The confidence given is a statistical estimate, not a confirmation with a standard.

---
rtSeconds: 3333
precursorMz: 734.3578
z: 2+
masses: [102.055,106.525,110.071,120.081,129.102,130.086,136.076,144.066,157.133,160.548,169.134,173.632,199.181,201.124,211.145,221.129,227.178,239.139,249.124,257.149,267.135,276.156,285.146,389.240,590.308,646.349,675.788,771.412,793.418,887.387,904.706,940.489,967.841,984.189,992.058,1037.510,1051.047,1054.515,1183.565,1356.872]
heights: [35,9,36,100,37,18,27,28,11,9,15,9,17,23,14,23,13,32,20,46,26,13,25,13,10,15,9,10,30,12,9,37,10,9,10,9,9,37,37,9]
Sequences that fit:
  [Acetyl]-ELENFFQELEK: highly likely
Modified residues: acetylation on the N-terminus | Molecular formula: C67H98N14O23 | Calculated mass: 1466.6929 Da | Backbone bonds with an ion: 7 of 10 | Organism: Homo sapiens | Observed mass: 1466.701 Da
Ion assignments: 276.16 = y2 | 389.24 = y3 | 646.35 = y5 | 793.42 = y6 | 940.49 = y7 | 1054.52 = y8 | 1183.57 = y9 | 285.15 = b2 | 129.10 = y1-H2O | 130.09 = y1-NH3 | 1037.51 = y8-NH3 | 267.14 = b2-H2O | 144.07 = a1 | 257.15 = a2 | 102.06 = immonium E | 120.08 = immonium F

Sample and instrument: Species sampled: Homo sapiens. The protein sample was treated with trypsin for digestion. Acquired with HCD fragmentation.